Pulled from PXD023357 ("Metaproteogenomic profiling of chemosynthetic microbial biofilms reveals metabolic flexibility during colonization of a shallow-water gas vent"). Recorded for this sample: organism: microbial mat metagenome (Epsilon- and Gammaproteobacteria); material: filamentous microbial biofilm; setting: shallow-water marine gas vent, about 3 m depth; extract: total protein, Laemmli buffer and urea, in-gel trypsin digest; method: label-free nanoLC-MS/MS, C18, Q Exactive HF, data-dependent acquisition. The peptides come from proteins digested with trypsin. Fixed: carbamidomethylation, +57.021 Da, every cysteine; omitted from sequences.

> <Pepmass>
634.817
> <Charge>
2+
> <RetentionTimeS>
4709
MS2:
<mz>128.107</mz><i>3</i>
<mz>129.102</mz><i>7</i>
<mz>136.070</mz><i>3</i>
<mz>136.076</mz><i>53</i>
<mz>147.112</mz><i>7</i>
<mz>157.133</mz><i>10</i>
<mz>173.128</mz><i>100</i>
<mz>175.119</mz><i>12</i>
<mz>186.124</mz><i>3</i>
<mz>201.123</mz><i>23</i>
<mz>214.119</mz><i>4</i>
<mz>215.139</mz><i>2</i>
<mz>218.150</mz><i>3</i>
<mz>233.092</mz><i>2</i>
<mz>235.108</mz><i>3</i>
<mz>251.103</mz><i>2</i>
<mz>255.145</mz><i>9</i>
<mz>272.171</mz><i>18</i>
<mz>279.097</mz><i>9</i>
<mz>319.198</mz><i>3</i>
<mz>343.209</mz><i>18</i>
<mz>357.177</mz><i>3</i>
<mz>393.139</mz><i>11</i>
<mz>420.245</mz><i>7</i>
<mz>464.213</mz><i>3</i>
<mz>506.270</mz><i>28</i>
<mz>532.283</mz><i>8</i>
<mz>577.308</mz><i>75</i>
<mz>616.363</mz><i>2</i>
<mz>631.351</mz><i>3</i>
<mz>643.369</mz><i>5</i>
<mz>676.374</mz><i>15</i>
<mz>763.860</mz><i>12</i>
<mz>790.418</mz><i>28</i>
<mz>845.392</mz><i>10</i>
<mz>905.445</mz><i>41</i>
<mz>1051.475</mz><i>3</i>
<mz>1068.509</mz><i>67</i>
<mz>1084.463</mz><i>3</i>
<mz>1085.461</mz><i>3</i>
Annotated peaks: nothing assigned
Top hit: unassigned